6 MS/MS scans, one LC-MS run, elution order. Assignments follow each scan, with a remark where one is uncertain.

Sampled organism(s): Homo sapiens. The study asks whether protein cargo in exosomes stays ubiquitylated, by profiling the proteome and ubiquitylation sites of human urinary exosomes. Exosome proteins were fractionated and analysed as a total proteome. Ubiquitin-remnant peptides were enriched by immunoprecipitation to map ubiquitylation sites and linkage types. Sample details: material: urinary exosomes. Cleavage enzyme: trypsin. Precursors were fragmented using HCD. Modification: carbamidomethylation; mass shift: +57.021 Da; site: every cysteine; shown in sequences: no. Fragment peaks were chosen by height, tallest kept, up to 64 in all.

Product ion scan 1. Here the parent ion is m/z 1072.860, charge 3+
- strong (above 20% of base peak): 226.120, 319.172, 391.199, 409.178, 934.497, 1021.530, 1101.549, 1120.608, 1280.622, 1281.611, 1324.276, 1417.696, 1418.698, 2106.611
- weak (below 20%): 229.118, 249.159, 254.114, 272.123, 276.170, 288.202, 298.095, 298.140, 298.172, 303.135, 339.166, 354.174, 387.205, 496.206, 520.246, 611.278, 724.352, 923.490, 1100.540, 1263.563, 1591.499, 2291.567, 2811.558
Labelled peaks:
| m/z | ion |
|---|---|
| 276.170 | b2 |
| 298.095 | internal HC |
| 319.172 | y3 |
| 354.174 | y6-17^2 |
| 391.199 | b3 |
| 611.278 | y5 |
| 724.352 | y6 |
| 934.497 | y8 |
| 1021.530 | y9 |
| 1120.608 | y10 |
| 1280.622 | y11 |
| 1417.696 | y12 |
| 1418.698 | y12 13C |
Putative peptide: FKDSIQTLGHVDSSGQVHCVSPLLYESGR
Assignment confidence: 0.90
Molecular formula: C139H218N40O46S | Intensity explained: 53% | Organism: Homo sapiens | Observed mass: 3215.558 Da

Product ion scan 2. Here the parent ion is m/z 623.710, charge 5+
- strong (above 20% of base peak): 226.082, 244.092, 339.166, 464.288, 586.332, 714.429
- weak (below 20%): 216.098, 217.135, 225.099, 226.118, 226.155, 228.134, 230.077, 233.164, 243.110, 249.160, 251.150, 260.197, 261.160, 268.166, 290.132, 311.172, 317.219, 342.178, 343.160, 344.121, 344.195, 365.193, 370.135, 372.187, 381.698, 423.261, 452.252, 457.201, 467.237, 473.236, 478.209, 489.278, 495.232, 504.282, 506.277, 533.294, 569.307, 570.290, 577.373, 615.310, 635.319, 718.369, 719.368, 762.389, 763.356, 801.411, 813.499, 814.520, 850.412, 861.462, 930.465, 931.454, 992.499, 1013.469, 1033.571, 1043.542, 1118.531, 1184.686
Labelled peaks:
| m/z | ion |
|---|---|
| 216.098 | internal SAG |
| 226.118 | b2-18 |
| 260.197 | y2 |
| 268.166 | internal PAV |
| 372.187 | internal SVAN |
| 381.698 | b7^2 |
| 423.261 | y3 |
| 467.237 | a4 |
| 478.209 | b4-17 |
| 495.232 | b4 |
| 635.319 | internal PASHLE |
| 718.369 | b13^2 |
| 762.389 | b7 |
| 801.411 | y7 |
| 861.462 | b8 |
| 930.465 | y8 |
| 992.499 | b9 |
| 1043.542 | y9 |
| 1118.531 | y20-17^2 |
Putative peptide: DKNHPAVVMWSVANEPASHLESAGYYLK picked at isotope +1
Assignment confidence: 0.85
Molecular formula: C140H209N37O42S | Intensity explained: 24% | Organism: Homo sapiens | Observed mass: 3113.514 Da (M+1 peak)

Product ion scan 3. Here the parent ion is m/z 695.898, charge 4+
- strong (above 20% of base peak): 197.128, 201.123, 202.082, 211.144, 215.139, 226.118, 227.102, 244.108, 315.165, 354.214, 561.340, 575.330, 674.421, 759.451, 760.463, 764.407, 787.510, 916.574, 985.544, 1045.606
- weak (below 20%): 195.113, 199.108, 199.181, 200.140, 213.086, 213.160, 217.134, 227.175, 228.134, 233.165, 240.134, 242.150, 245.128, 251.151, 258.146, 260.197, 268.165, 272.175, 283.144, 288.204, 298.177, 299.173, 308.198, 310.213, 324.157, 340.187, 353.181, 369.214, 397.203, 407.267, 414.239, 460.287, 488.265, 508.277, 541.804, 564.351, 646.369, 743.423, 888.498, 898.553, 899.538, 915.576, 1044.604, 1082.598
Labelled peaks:
| m/z | ion |
|---|---|
| 202.082 | b2 |
| 226.118 | internal PGA |
| 268.165 | internal IPG |
| 308.198 | internal PIP |
| 310.213 | internal LPV |
| 315.165 | b3 |
| 324.157 | internal PPE |
| 340.187 | internal PEL |
| 354.214 | internal PGAK |
| 397.203 | b4-17 |
| 407.267 | internal PLPV |
| 414.239 | b4 |
| 508.277 | internal PPELA |
| 541.804 | y10^2 |
| 564.351 | internal PIPGAK |
| 575.330 | y5 |
| 646.369 | y6 |
| 743.423 | b15-17^2 |
| 759.451 | y7 |
| 888.498 | y8 |
| 985.544 | y9 |
| 1082.598 | y10 |
Putative peptide: SNLVISDPIPGAKPLPVPPELAPFVGR
Assignment confidence: 0.90
Molecular formula: C130H210N32O35 | Intensity explained: 45% | Organism: Homo sapiens | Observed mass: 2779.563 Da

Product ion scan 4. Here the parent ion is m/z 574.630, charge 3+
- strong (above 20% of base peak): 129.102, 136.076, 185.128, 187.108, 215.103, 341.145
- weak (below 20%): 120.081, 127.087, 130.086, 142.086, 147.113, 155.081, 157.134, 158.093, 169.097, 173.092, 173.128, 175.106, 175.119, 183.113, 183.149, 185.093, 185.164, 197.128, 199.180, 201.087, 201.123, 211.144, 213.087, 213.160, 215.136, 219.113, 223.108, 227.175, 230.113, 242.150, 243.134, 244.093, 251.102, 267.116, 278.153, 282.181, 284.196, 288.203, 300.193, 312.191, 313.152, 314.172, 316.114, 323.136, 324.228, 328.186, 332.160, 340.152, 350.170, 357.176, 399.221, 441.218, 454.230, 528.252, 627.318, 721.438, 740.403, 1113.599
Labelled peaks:
| m/z | ion |
|---|---|
| 129.102 | y1-18 |
| 130.086 | y1-17 |
| 136.076 | imm Y |
| 147.113 | y1 |
| 187.108 | a2 |
| 215.103 | b2 |
| 278.153 | y2 |
| 284.196 | internal VLA |
| 300.193 | a3 |
| 314.172 | internal LAE |
| 328.186 | b3 |
| 332.160 | internal VSY-18 |
| 341.145 | internal PDQ |
| 350.170 | internal VSY |
| 357.176 | internal DQL |
| 399.221 | b4 |
| 441.218 | y3 |
| 454.230 | internal IPDQ |
| 528.252 | y4 |
| 627.318 | y5 |
| 740.403 | y6 |
Putative peptide: DVLAEIPDQLVSYMK picked at isotope +1
Assignment confidence: 0.70
Lower-ranked matches: DVLAEIPDQ[Deamidated]LVSYMK (0.20)
Organism: Homo sapiens | Observed mass: 1720.868 Da (M+1 peak)

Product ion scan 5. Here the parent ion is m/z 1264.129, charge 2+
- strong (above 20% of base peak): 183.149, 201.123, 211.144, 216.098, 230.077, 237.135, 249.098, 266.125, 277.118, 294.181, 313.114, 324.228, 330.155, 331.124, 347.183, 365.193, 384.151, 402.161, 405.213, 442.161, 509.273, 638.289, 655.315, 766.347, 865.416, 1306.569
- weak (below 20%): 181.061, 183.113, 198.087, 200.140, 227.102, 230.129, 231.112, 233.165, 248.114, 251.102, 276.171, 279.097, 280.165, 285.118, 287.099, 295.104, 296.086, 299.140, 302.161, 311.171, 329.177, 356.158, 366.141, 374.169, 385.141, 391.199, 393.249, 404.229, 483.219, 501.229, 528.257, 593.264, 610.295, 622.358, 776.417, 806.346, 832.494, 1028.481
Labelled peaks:
| m/z | ion |
|---|---|
| 230.077 | b2 |
| 276.171 | y2-18 |
| 294.181 | y2 |
| 313.114 | b3-18 |
| 324.228 | internal PLL |
| 331.124 | b3 |
| 365.193 | internal VHQ |
| 374.169 | a4 |
| 384.151 | b4-18 |
| 391.199 | internal QVY |
| 402.161 | b4 |
| 404.229 | y3-18 |
| 405.213 | y3-17 |
| 442.161 | internal YYD |
| 483.219 | b5-18 |
| 501.229 | b5 |
| 509.273 | y4 |
| 528.257 | internal HQVY |
| 610.295 | a6 |
| 622.358 | y5 |
| 638.289 | b6 |
| 766.347 | b7 |
| 832.494 | y7 |
| 865.416 | b8 |
| 1028.481 | b9 |
| 1306.569 | b11 |
Putative peptide: DNTAVHQVYYDIFEPLLSQFK
Assignment confidence: 0.99
Molecular formula: C118H171N27O35 | Intensity explained: 51% | Organism: Homo sapiens | Observed mass: 2526.243 Da

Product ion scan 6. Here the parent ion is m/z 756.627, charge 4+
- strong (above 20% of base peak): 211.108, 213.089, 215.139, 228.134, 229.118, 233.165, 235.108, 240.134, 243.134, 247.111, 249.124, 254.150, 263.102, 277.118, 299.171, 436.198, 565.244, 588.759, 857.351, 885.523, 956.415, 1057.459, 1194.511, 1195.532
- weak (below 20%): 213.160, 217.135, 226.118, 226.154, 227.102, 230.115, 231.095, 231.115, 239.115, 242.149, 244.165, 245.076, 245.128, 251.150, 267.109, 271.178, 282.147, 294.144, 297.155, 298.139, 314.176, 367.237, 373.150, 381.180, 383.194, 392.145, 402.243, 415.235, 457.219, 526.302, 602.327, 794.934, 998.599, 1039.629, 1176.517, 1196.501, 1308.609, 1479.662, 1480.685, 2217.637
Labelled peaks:
| m/z | ion |
|---|---|
| 211.108 | b2-17 |
| 228.134 | b2 |
| 271.178 | a3 |
| 282.147 | b3-17 |
| 299.171 | b3 |
| 392.145 | internal DFE |
| 436.198 | y3 |
| 526.302 | b5 |
| 565.244 | y4 |
| 588.759 | y9-18^2 |
| 857.351 | y6 |
| 956.415 | y7 |
| 1057.459 | y8 |
| 1176.517 | y9-18 |
| 1194.511 | y9 |
| 1479.662 | y12 |
Putative peptide: NLAQVSTNLLDFEVTALHTVYEETCR
Assignment confidence: 0.90
Molecular formula: C131H207N35O45S | Intensity explained: 39% | Organism: Homo sapiens | Observed mass: 3022.479 Da